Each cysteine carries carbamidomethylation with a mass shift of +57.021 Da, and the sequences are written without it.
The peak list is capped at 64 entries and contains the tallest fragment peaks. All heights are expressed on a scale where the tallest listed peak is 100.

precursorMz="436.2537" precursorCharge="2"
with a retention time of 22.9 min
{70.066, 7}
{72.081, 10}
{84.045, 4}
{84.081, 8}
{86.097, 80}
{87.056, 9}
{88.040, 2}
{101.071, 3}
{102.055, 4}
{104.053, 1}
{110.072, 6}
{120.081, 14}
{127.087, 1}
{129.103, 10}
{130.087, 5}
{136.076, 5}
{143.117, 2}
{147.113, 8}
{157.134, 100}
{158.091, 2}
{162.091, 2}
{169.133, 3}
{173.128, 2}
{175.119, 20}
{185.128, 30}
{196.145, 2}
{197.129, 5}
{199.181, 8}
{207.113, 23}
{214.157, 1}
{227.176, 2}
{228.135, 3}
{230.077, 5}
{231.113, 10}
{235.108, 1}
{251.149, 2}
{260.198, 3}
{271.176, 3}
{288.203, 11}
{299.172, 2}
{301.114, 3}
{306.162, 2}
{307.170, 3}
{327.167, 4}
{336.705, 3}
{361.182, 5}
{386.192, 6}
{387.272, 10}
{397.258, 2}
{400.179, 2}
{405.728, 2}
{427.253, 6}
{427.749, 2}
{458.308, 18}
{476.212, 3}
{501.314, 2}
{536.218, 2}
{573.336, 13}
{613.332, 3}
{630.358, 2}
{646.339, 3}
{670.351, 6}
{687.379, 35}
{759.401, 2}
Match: ALNDAVIR
How sure: very strong
Molecular formula: C37H66N12O12
Theoretical neutral mass: 870.4923 Da
Source protein: D-beta-hydroxybutyrate dehydrogenase, mitochondrial (PSYICH_LOCUS14225, A0A9P0GFN1)
Protein positions: 358-365
Protein's organism: Psylliodes chrysocephalus
Neutral mass: 870.493 Da
Explained peaks: 72.081: Imm-V | 86.097: Imm-L/I | 87.056: Imm-N | 88.040: Imm-D | 157.134: a2 | 158.091: y1-NH3 | 175.119: y1 | 185.128: b2 | 228.135: int LN | 230.077: int ND | 271.176: a3 | 288.203: y2 | 299.172: b3 | 301.114: int NDA | 387.272: y3 | 427.253: prec-H2O 2+ | 458.308: y4 | 573.336: y5 | 670.351: y6-NH3 | 687.379: y6

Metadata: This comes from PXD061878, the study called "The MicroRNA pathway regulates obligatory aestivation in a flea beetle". The sample was prepared from Psylliodes chrysocephalus. The sample: material: whole body, adult females (pool of 4). Proteins were digested with trypsin. The measurements used Q Exactive as the mass spectrometer and HCD for fragmentation.